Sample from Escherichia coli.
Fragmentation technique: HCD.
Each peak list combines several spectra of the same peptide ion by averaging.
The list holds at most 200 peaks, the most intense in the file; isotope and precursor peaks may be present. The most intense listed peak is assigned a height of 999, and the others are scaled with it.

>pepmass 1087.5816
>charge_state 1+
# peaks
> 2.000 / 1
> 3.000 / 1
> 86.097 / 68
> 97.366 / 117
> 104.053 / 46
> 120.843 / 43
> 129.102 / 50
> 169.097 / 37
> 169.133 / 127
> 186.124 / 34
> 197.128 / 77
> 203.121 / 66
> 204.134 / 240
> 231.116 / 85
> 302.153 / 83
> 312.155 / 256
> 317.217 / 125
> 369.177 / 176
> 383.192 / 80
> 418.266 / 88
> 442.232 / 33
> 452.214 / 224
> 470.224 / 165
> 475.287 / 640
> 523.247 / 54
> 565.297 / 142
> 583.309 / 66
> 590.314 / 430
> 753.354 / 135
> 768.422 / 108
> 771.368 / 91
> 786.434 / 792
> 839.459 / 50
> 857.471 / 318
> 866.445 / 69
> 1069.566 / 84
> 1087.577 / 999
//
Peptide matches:
1) MVAPVDGTIGK, secure
Modified residues: none
Elemental formula: C47H82N12O15S
Bond coverage: 7 of 10
Source protein: PTS system glucose-specific EIIA component (crr, P69783)
Residues: 60-70
Residues whose order the peaks leave open: M1-V2, P4-V5, G10-K11
Peak assignments: 204.134 is y(2), 317.217 is y(3), 418.266 is y(4), 475.287 is y(5), 590.314 is y(6), 786.434 is y(8), 857.471 is y(9), 231.116 is b(2), 302.153 is b(3), 771.368 is b(8), 129.102 is y(1)-H2O, 186.124 is y(2)-H2O, 768.422 is y(8)-H2O, 839.459 is y(9)-H2O, 753.354 is b(8)-H2O, 866.445 is b(9)-H2O, 203.121 is a(2), 1069.566 is precursor-H2O, 1087.577 is precursor, 169.097 is int(AP), 169.133 is int(PV-CO), 197.128 is int(PV), 312.155 is int(PVD), 369.177 is int(PVDG), 383.192 is int(APVD), 470.224 is int(PVDGT), 583.309 is int(PVDGTI), 86.097 is imm(L/I), 104.053 is imm(M)